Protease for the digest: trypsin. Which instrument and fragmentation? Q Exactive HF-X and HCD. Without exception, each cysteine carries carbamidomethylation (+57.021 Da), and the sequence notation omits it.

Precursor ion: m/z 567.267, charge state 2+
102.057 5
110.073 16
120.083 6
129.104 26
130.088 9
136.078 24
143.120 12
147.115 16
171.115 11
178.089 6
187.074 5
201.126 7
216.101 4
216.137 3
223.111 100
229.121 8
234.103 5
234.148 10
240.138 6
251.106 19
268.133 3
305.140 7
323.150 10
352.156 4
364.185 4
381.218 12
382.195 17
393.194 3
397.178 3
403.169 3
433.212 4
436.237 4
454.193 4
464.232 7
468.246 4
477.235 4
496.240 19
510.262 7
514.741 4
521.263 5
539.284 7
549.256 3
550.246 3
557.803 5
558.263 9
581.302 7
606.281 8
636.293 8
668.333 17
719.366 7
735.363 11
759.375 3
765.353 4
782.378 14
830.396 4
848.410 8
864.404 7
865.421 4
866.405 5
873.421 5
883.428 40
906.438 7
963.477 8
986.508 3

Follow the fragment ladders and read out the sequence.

Precursor m/z 567.267 at 2+ works out to 1132.519 Da neutral mass.

y series, reading in from the C-terminus, initial value water plus a proton (19.018):
y1 147.115: +128.097 = K
y2 234.148: +87.033 = S
y3 381.218: +147.070 = F
y4 510.262: +129.044 = E
y5 581.302: +71.040 = A
y6 668.333: +87.031 = S
y7 782.378: +114.045 = N
y8 883.428: +101.050 = T
Delta (MH+ - last y): 250.10 = a gap, perhaps S + Y

b series, reading in from the N-terminus, initial value a proton (1.007):
b2 251.106: +250.099 = a gap, perhaps S + Y
b3 352.156: +101.050 = T

These singly charged ions give only part of the sequence: [250.099]TNSAEFSK.

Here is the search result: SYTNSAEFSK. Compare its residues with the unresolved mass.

250.099 Da is SY, whose residues add up to 250.095.
Total: 1132.504 Da calculated, 1132.519 Da from the precursor.

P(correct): 99%
Fragment assignments:
| m/z | ion |
|---|---|
| 102.06 | Imm-E |
| 120.08 | Imm-F |
| 129.10 | y1-H2O |
| 130.09 | y1-NH3 |
| 136.08 | Imm-Y |
| 147.12 | y1 |
| 216.10 | int. TN |
| 216.14 | y2-H2O |
| 223.11 | a2 |
| 234.15 | y2 |
| 251.11 | b2 |
| 352.16 | b3 |
| 381.22 | y3 |
| 433.21 | y8-H2O++ |
| 510.26 | y4 |
| 514.74 | y9-H2O++ |
| 558.26 | parent-H2O++ |
| 581.30 | y5 |
| 668.33 | y6 |
| 765.35 | y7-NH3 |
| 782.38 | y7 |
| 865.42 | y8-H2O |
| 866.41 | y8-NH3 |
| 883.43 | y8 |